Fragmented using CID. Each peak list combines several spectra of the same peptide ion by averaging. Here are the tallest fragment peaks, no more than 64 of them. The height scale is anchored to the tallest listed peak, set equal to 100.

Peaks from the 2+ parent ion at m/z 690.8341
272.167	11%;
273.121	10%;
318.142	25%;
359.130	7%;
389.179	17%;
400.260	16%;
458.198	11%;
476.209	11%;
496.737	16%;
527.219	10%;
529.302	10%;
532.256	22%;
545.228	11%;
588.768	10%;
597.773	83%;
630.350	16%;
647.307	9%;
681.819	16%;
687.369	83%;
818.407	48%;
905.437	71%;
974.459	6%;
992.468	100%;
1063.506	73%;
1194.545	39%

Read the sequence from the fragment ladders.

The uncharged mass of the precursor at m/z 690.8341 (2+) is 1379.654 Da.

y-ion ladder, read starting at the C-terminus, from H2O plus a proton (19.018):
y2 272.167: +253.149 = possibly P + R (order not shown)
y3 400.260: +128.093 = K
y4 529.302: +129.042 = E
y5 630.350: +101.048 = T
y6 687.369: +57.019 = G
y7 818.407: +131.038 = M
y8 905.437: +87.030 = S
y9 992.468: +87.031 = S
y10 1063.506: +71.038 = A
y11 1194.545: +131.039 = M
MH+ minus the last y ion: 186.12 = possibly S + V (order not shown)

The b series goes from the N-terminus, and its starting value is a proton (1.007):
b? 318.142: +317.135 = possibly M + W (order not shown)
b? 389.179: +71.037 = A
b? 476.209: +87.030 = S

That gives (186.12 Da)MASSMGTEK(253.149 Da); these steps do not settle the rest.

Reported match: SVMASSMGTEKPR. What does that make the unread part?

186.12 = SV (calculated 186.100)
253.149 = PR (calculated 253.154)
The peptide's calculated mass is 1379.654 Da.

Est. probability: 99%
Explained peaks:
992.468,y(9)
687.369,y(6)
597.773,y(11)++
1063.506,y(10)
905.437,y(8)
818.407,y(7)
1194.545,y(11)
318.142,b(3)
532.256,y(10)++
389.179,b(4)
681.819,precursor-H2O++
496.737,y(9)++
400.260,y(3)
630.350,y(5)
545.228,b(6)-H2O
272.167,y(2)
458.198,b(5)-H2O
476.209,b(5)
588.768,y(11)-H2O++
529.302,y(4)
647.307,y(12)++
974.459,y(9)-H2O